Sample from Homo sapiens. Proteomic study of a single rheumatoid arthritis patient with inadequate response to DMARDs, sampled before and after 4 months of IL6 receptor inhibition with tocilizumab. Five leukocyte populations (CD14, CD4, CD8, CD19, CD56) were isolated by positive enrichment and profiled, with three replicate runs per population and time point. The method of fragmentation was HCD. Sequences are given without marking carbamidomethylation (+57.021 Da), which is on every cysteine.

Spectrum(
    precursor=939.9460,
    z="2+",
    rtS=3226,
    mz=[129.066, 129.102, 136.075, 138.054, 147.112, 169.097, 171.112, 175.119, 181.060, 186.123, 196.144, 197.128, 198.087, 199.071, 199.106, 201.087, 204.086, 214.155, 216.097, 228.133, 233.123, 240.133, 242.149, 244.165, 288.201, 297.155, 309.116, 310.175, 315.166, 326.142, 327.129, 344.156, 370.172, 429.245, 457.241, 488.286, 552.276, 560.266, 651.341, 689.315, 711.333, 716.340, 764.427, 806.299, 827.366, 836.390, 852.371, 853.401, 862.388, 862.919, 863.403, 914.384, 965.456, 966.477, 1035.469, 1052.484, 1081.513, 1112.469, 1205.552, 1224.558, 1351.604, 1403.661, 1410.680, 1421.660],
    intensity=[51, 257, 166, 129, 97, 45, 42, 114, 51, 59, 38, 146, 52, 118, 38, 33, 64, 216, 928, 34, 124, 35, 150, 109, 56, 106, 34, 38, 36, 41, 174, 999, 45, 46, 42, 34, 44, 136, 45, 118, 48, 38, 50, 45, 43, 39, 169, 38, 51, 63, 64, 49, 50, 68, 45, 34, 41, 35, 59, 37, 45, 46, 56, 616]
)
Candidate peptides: {"SQQIPTGNSLYESYYK with an M+1 precursor": "probable, 90%"}
Intensity explained: 71%; Backbone bonds with an ion: 10 of 15; Protein: Epidermal growth factor receptor substrate 15-like 1 (EPS15L1, Q9UBC2); Location: 9-24; Taxon: Homo sapiens; Order taken from the database: S1-Q2, P5-N8, S13-Y14
Fragment assignments: 344.16 is b3, 216.10 is b2, 1421.66 is y12, 129.10 is y1-H2O, 214.16 is int. QI-CO, 327.13 is b3-NH3, 852.37 is y6, 136.08 is immonium Y, 242.15 is int. QI, 560.27 is y4, 199.07 is b2-NH3, 689.32 is y5, 297.16 is int. NSL-H2O, 147.11 is y1, 1205.55 is y10-H2O, 198.09 is b2-H2O, 965.46 is y7, 711.33 is y12²⁺, 429.25 is a4, 1403.66 is y12-H2O, 1035.47 is y8-NH3, 370.17 is int. PTGN, 457.24 is b4, 171.11 is int. PT-CO, 326.14 is b3-H2O, 199.11 is int. PT, 310.18 is y2, 315.17 is int. NSL, 1052.48 is y8